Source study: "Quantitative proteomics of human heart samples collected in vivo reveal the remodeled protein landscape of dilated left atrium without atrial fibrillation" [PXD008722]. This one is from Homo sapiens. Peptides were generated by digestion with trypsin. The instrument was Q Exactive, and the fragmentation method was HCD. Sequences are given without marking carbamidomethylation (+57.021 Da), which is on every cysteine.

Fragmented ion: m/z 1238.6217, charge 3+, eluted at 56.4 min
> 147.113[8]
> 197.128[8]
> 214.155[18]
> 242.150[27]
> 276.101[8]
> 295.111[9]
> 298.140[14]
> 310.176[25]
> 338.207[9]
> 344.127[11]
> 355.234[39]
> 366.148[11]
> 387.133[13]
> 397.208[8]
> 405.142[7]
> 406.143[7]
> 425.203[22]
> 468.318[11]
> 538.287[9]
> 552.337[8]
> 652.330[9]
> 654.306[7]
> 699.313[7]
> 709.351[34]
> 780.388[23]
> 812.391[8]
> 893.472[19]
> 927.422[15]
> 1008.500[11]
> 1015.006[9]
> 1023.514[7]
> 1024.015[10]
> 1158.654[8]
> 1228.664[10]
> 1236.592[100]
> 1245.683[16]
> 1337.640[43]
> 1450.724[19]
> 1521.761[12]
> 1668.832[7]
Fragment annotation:
* 147.113 = y1
* 310.176 = y2
* 425.203 = y3
* 538.287 = y4
* 652.330 = y5
* 709.351 = y6
* 780.388 = y7
* 893.472 = y8
* 1008.500 = y9
* 1236.592 = y11
* 1337.640 = y12
* 1450.724 = y13
* 1521.761 = y14
* 1668.832 = y15
* 242.150 = b2
* 355.234 = b3
* 468.318 = b4
* 1158.654 = b10
* 1245.683 = b11
* 1023.514 = b18^2+
* 338.207 = b3-NH3
* 552.337 = b5-NH3
* 1228.664 = b11-NH3
* 1015.006 = b18-NH3^2+
* 214.155 = a2
* 276.101 = int QM(ox)
* 295.111 = int M(ox)F
* 298.140 = int PAE
* 344.127 = int PMD
* 366.148 = int M(ox)FA
* 387.133 = int EQM(ox)-H2O
* 397.208 = int PAEV
* 405.142 = int EQM(ox)
* 654.306 = int PAEVEQ
* 1024.015 = b18^2+ 13C
Rank 1: QLLLTQADKFSPAEVEQM(ox)FALTPMDLAGNIDYK
Confidence in the match: near certain, 99%
Modified residues: oxidation on M18
Chemical formula: C166H261N39O53S2
Precursor mass error: +1.7 ppm
Intensity explained: 93%
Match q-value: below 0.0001
Source protein: Myosin regulatory light chain 2, atrial isoform (MYL7, Q01449)
Protein positions: 129-161
Measured neutral mass: 3712.843 Da
Stretches of unproven order: Q1-L2, T5-F10, P12-M18, P23-M24